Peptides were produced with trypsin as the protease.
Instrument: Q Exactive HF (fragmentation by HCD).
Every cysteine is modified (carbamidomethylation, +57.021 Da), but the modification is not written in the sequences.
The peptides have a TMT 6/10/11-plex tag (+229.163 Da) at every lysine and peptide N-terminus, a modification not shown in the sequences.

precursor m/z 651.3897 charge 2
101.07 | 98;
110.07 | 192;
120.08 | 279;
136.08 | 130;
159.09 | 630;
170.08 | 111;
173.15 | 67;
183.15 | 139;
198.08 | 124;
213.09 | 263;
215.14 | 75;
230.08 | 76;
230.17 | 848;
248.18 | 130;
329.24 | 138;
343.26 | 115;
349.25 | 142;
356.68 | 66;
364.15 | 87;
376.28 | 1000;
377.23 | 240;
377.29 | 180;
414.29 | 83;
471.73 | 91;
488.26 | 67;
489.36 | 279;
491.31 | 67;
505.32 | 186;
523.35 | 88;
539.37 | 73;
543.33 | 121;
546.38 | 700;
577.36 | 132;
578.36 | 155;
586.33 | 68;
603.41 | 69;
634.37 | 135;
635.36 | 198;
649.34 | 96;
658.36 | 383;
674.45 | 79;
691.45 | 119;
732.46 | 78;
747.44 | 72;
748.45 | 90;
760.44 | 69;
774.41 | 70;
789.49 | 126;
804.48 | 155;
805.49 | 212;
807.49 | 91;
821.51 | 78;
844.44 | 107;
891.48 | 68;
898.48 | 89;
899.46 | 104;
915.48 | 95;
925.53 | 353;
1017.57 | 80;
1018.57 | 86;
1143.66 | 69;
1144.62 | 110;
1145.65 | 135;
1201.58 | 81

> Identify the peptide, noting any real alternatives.
FPSAFFK
Confidence: high

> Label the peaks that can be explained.
376.28	y(1)
523.35	y(2)
925.53	y(6)
377.23	b(1)
349.25	a(1)
120.08	imm F
230.17	intact tag

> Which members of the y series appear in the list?
y1, y2 and y6.

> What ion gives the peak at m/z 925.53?
The ion y(6) gives the peak at m/z 925.53; it corresponds to the last 6 residues (PSAFFK), charge 1+.